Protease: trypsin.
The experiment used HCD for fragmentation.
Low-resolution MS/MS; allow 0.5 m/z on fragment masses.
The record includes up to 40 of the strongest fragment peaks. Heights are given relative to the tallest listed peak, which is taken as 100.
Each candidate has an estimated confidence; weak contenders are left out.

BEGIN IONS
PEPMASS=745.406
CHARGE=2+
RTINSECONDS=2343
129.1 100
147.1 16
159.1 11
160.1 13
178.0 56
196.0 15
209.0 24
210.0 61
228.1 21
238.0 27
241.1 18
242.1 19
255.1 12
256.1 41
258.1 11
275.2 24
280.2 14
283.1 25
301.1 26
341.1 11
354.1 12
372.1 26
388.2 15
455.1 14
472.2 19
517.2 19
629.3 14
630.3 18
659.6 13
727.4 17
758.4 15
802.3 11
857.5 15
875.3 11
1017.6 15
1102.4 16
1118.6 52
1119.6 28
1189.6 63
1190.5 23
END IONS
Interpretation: [Carbamidomethyl]-DKATC[Carbamidomethyl]VEQILKK (possible); alternatively D[Carbamidomethyl]KATC[Carbamidomethyl]VEQILKK (unlikely); alternatively DK[Carbamidomethyl]ATC[Carbamidomethyl]VEQILKK (unlikely)
Localization is not certain.
Observed mass: 1488.797 Da
Peak annotations (first sequence): 129.1 y1-H2O; 147.1 y1; 258.1 y2-NH3; 275.2 y2; 283.1 b2-H2O; 301.1 b2; 354.1 b3-H2O; 372.1 b3; 388.2 y3; 629.3 y5; 758.4 y6; 857.5 y7; 1017.6 y8; 1102.4 b9; 1118.6 y9; 1119.6 y9 isotope; 1189.6 y10; 1190.5 y10 isotope